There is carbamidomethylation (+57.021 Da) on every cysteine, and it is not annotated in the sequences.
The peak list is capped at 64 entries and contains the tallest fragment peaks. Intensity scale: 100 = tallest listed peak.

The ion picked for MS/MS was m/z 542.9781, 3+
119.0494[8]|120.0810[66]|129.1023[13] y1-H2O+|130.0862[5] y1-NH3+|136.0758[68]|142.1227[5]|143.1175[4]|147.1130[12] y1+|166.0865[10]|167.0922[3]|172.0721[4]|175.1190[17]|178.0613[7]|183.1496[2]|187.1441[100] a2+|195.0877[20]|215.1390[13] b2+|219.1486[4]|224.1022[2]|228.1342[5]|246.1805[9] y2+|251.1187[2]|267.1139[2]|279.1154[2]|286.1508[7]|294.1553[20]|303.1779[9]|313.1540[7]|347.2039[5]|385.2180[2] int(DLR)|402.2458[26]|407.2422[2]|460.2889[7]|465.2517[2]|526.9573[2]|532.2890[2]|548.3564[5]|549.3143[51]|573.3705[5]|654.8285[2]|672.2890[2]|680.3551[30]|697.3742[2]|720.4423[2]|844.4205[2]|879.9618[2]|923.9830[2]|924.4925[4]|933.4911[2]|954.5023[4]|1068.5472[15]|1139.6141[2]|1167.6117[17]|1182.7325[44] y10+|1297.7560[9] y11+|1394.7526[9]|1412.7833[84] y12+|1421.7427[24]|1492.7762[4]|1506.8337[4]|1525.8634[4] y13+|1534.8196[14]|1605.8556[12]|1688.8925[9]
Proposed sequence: TIDDLRNQVLNVVK
Match confidence: 90%
Elemental formula: C70H123N21O23; Mass error: +1.5 ppm; Share of listed intensity explained: 35%

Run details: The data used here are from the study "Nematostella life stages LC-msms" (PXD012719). Taxon: Nematostella vectensis. The sample was digested using trypsin. The spectra were recorded on Q Exactive. Fragment m/z values are singly charged equivalents where a charge could be assigned, and as recorded otherwise.